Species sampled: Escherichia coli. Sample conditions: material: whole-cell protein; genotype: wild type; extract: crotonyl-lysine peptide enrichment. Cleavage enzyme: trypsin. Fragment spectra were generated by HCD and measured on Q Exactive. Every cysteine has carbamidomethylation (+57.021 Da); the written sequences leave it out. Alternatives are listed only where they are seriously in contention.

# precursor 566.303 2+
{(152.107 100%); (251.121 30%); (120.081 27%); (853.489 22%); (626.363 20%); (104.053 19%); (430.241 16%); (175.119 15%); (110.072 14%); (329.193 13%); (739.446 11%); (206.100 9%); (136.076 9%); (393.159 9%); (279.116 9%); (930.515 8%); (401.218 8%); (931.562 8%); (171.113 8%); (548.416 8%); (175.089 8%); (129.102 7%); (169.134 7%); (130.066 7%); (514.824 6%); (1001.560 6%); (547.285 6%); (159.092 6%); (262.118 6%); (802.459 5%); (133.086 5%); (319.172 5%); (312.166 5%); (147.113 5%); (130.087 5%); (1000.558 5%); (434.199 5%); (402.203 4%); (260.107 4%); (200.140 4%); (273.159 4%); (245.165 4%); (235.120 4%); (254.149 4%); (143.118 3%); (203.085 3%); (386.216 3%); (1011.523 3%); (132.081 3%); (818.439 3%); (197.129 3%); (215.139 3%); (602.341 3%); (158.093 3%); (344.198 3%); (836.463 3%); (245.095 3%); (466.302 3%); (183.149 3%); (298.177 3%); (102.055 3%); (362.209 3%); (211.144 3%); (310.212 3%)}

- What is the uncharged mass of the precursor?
  Neutral mass: 1130.591 Da; formula: (m/z − 1.00728) × 2.

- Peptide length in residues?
  The peptide is 9 residues long.

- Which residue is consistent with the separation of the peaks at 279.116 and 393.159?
  Observed 114.043, residue mass 114.043, matched to asparagine (N).

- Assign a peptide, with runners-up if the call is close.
  MFNLK(cr)TPGR
Confidence: 99%
Lower-ranked matches: nothing close

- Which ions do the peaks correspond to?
  251.121 (a2), 120.081 (imm. F), 853.489 (y7), 626.363 (y5), 104.053 (imm. M), 430.241 (y4), 175.119 (y1), 329.193 (y3), 739.446 (y6), 393.159 (b3), 279.116 (b2), 1001.560 (y8 iso1), 312.166 (y3-NH3), 1000.558 (y8), 158.093 (y1-NH3), 836.463 (y7-NH3)

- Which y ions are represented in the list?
  y1, y3, y4, y5, y6, y7 and y8.

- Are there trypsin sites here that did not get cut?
  None were missed.

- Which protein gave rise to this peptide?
  PTS system N-acetylglucosamine-specific EIICBA component (nagE, P09323), residues 361 to 369.

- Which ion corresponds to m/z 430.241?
  The ion at m/z 430.241 is y4, corresponding to the last 4 residues (TPGR), charge 1+.